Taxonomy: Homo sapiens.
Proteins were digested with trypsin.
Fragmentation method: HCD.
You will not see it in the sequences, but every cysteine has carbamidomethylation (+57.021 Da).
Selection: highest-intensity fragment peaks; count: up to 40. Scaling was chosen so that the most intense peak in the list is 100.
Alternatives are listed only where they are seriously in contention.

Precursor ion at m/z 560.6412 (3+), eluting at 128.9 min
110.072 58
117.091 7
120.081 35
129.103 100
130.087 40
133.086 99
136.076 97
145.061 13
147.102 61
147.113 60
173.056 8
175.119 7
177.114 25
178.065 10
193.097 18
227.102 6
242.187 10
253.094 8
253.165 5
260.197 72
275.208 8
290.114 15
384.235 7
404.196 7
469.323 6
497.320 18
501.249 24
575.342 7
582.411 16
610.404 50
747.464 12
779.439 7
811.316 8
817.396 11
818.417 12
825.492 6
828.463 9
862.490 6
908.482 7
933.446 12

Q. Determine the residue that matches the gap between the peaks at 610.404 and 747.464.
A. Subtraction gives 137.060, which matches the residue mass of histidine (H) (137.059).

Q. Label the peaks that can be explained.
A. {"imm(H)": 110.072, "y1-H2O": 129.103, "y1-NH3": 130.087, "y1": 147.113, "y2-H2O": 242.187, "b2-NH3": 253.165, "y2": 260.197, "b3": 384.235, "a4": 469.323, "b4": 497.320, "y5": 575.342, "a5": 582.411, "b5": 610.404, "b6": 747.464, "b7": 862.490, "y8": 933.446}

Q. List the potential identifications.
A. LRNLLHDNELSDLK
Match confidence: confident
Other possibilities: none found

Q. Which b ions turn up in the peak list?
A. b3, b4, b5, b6 and b7.

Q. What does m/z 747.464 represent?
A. At m/z 747.464 the ion is b6, which denotes the first 6 residues (LRNLLH), charge 1+.

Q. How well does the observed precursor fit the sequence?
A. Using the theoretical m/z of 560.6407, one obtains an error of +0.9 ppm.

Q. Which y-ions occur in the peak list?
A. y1, y2, y5 and y8.